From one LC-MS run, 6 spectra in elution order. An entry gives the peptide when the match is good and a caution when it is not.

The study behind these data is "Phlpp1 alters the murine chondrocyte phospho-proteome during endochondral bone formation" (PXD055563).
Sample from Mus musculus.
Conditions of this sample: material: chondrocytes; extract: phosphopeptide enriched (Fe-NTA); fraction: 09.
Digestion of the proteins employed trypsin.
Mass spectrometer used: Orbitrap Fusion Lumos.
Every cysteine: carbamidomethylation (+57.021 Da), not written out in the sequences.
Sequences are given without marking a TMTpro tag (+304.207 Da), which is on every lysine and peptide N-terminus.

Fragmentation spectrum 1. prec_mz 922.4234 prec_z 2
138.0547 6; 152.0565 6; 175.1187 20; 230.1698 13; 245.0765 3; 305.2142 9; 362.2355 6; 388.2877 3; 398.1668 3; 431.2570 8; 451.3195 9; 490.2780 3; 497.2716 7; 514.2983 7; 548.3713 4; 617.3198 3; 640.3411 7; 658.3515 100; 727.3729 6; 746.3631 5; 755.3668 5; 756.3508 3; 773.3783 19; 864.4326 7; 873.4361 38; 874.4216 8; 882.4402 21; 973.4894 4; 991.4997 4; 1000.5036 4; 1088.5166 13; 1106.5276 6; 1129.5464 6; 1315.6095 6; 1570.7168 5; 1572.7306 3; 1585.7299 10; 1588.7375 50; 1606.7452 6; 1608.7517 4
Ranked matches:
#1 GS(ph)GEEQVN(deam)GSPLER (90%)
Calculated monoisotopic mass: 1842.8321 Da
From protein: Zinc finger transcription factor Trps1 (Trps1, Q925H1)
Position in protein: 969-982
Organism: Mus musculus
Residues the ladder does not order: G3-E4, Q6-V7, G9-S10, P11-E13
Fragment assignments: {"175.1187": "y1 +R", "514.2983": "y4 +PLE", "658.3515": "y6 +GS", "773.3783": "y7 +N(deam)", "1000.5036": "y9 +QV", "1129.5464": "y10 +E", "1315.6095": "y12 +GE", "362.2355": "b1 +G", "497.2716": "y4-NH3", "640.3411": "y6-H2O", "755.3668": "y7-H2O", "756.3508": "y7-NH3", "431.2570": "b2-H3PO4", "617.3198": "b4-H3PO4", "746.3631": "b5-H3PO4", "874.4216": "b6-H3PO4", "973.4894": "b7-H3PO4", "1088.5166": "b8-H3PO4", "873.4361": "precursor-H3PO4^2", "305.2142": "intact tag"}

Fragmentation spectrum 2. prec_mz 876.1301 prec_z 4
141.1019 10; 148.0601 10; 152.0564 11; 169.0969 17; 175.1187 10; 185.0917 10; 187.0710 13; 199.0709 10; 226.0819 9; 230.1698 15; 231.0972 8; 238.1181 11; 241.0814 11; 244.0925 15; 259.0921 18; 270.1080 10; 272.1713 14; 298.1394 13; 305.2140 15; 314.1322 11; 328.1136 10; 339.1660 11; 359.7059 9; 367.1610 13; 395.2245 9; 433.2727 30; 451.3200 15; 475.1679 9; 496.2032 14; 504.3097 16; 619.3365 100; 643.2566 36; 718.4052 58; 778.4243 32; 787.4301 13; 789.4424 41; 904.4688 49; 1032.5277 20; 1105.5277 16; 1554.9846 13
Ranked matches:
#1 QADVADQQTTELPAENGETENQSPAS(ph)EEE (85%)
Calculated monoisotopic mass: 3500.4913 Da
From protein: Non-histone chromosomal protein HMG-14 (Hmgn1, P18608)
Position in protein: 62-90
Organism: Mus musculus
Residues the ladder does not order: Q8-E28
Fragment assignments: {"148.0601": "y1 +E", "433.2727": "b1 +Q", "504.3097": "b2 +A", "619.3365": "b3 +D", "718.4052": "b4 +V", "789.4424": "b5 +A", "904.4688": "b6 +D", "1032.5277": "b7 +Q", "259.0921": "y2-H2O", "475.1679": "y4-H3PO4", "643.2566": "y6-H3PO4", "141.1019": "int PA-CO", "169.0969": "int PA", "185.0917": "int SP", "187.0710": "int AD", "231.0972": "int TE", "244.0925": "int DQ", "298.1394": "int PAE", "305.2140": "intact tag"}

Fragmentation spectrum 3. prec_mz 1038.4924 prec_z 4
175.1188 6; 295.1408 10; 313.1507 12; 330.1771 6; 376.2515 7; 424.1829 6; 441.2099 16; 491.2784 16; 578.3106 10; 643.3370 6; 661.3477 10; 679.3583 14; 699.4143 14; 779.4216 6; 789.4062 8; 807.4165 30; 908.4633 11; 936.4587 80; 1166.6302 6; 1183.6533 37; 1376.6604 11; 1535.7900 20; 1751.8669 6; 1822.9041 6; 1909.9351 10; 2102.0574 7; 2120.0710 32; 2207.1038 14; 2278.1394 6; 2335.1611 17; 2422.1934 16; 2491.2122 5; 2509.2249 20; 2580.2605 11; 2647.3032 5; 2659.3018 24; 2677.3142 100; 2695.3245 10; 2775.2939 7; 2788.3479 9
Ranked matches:
#1 AN(deam)STQEPS(ph)QQPASSGASPLSASEGPESPGSSRPSVAGLR (90%)
Calculated monoisotopic mass: 4149.9413 Da
From protein: PDZ and LIM domain protein 5 (Pdlim5, Q8CI51)
Position in protein: 306-344
Organism: Mus musculus
Residues the ladder does not order: P7-Q10, P11-S27, P28-R32, P33-L38
Fragment assignments: {"175.1188": "y1 +R", "699.4143": "y7", "1183.6533": "y12", "2695.3245": "y29", "376.2515": "b1 +A", "491.2784": "b2 +N(deam)", "578.3106": "b3 +S", "679.3583": "b4 +T", "807.4165": "b5 +Q", "936.4587": "b6 +E", "1166.6302": "y12-NH3", "1535.7900": "y16-H2O", "1751.8669": "y18-H2O", "1822.9041": "y19-H2O", "1909.9351": "y20-H2O", "2120.0710": "y22-H2O", "2207.1038": "y23-H2O", "2278.1394": "y24-H2O", "2335.1611": "y25-H2O", "2422.1934": "y26-H2O", "2509.2249": "y27-H2O", "2580.2605": "y28-H2O", "2677.3142": "y29-H2O", "661.3477": "b4-H2O", "789.4062": "b5-H2O", "779.4216": "a5", "908.4633": "a6", "313.1507": "int GASP"}

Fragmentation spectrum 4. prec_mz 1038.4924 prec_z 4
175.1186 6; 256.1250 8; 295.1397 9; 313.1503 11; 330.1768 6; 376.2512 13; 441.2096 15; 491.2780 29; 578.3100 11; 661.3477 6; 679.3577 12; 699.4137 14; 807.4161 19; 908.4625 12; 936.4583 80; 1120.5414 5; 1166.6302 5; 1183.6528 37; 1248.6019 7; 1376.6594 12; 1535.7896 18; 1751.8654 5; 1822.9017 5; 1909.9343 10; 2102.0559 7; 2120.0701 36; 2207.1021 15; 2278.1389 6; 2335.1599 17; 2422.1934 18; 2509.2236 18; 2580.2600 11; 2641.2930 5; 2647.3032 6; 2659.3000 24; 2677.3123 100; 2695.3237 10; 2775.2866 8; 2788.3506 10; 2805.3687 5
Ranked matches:
#1 AN(deam)S(ph)TQEPSQQPASSGASPLSASEGPESPGSSRPSVAGLR (40%)
#2 ANSTQEPSQQPASSGASPLSASEGPES(ph)PGSSRPSVAGLR selected as M+1 (20%)
Fragment assignments for the leading candidate: {"175.1186": "y1 +R", "699.4137": "y7", "1183.6528": "y12", "2695.3237": "y29", "376.2512": "b1 +A", "491.2780": "b2 +N(deam)", "1166.6302": "y12-NH3", "1535.7896": "y16-H2O", "1751.8654": "y18-H2O", "1822.9017": "y19-H2O", "1909.9343": "y20-H2O", "2120.0701": "y22-H2O", "2207.1021": "y23-H2O", "2278.1389": "y24-H2O", "2335.1599": "y25-H2O", "2422.1934": "y26-H2O", "2509.2236": "y27-H2O", "2580.2600": "y28-H2O", "2677.3123": "y29-H2O", "2805.3687": "y30-H2O", "661.3477": "b4-H3PO4", "295.1397": "int PSQ-H2O", "313.1503": "int PSQ", "441.2096": "int PSQQ"}

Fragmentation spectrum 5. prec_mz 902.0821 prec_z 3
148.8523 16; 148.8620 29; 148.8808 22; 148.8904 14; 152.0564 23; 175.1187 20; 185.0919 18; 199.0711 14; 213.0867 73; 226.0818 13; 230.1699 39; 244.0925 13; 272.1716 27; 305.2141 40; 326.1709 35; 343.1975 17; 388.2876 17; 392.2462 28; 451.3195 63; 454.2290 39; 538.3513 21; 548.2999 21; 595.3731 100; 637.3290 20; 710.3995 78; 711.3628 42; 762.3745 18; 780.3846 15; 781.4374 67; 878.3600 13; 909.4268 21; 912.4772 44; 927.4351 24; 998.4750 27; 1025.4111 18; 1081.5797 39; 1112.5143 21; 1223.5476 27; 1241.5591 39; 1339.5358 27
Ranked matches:
#1 SSS(ph)YSEANEPDLQMAN(deam)GSK (90%)
Calculated monoisotopic mass: 2703.2232 Da
From protein: Disabled homolog 2-interacting protein (Dab2ip, Q3UHC7)
Position in protein: 726-744
Organism: Mus musculus
Residues the ladder does not order: S2-E6, A7-E9, P10-Q13
Fragment assignments: {"451.3195": "y1 +K", "538.3513": "y2 +S", "595.3731": "y3 +G", "710.3995": "y4 +N(deam)", "781.4374": "y5 +A", "912.4772": "y6 +M", "392.2462": "b1 +S", "1025.4111": "b6", "1339.5358": "b9 +ANE", "548.2999": "b3-H3PO4", "711.3628": "b4-H3PO4", "878.3600": "b5-H2O", "927.4351": "b6-H3PO4", "998.4750": "b7-H3PO4", "1112.5143": "b8-H3PO4", "1241.5591": "b9-H3PO4", "185.0919": "int PD-CO", "213.0867": "int PD", "226.0818": "int NE-H2O", "244.0925": "int NE", "326.1709": "int PDL", "454.2290": "int PDLQ", "305.2141": "intact tag"}

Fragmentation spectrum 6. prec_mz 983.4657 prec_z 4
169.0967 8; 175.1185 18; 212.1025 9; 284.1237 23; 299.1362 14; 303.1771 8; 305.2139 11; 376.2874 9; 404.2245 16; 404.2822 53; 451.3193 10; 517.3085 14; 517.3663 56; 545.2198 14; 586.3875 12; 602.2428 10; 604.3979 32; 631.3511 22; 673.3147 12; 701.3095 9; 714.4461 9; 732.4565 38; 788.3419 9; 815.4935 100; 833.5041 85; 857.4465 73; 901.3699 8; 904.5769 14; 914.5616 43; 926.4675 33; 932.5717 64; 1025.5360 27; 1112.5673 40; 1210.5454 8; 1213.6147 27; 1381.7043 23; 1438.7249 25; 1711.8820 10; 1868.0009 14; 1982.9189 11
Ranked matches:
#1 VLSQTVPSSGTN(deam)GVSMPADCTGPATSVS(ph)PENLTQR (90%)
Calculated monoisotopic mass: 3929.8349 Da
From protein: Ran-binding protein 3 (Ranbp3, Q9CT10)
Position in protein: 111-145
Organism: Mus musculus
Residues the ladder does not order: P7-T25, S26-S28, P29-E30
Fragment assignments: {"175.1185": "y1 +R", "303.1771": "y2 +Q", "404.2245": "y3 +T", "517.3085": "y4 +L", "631.3511": "y5 +N", "857.4465": "y7 +PE", "1210.5454": "y10 +SVS(ph)", "404.2822": "b1 +V", "517.3663": "b2 +L", "604.3979": "b3 +S", "732.4565": "b4 +Q", "833.5041": "b5 +T", "932.5717": "b6 +V", "926.4675": "y8-H3PO4", "1025.5360": "y9-H3PO4", "1112.5673": "y10-H3PO4", "1213.6147": "y11-H3PO4", "1381.7043": "y13-H3PO4", "1438.7249": "y14-H3PO4", "1982.9189": "y19-H3PO4", "586.3875": "b3-H2O", "714.4461": "b4-H2O", "815.4935": "b5-H2O", "914.5616": "b6-H2O", "376.2874": "a1", "904.5769": "a6", "169.0967": "int PA", "284.1237": "int PAD", "545.2198": "int PSSGTN(deam)", "305.2139": "intact tag"}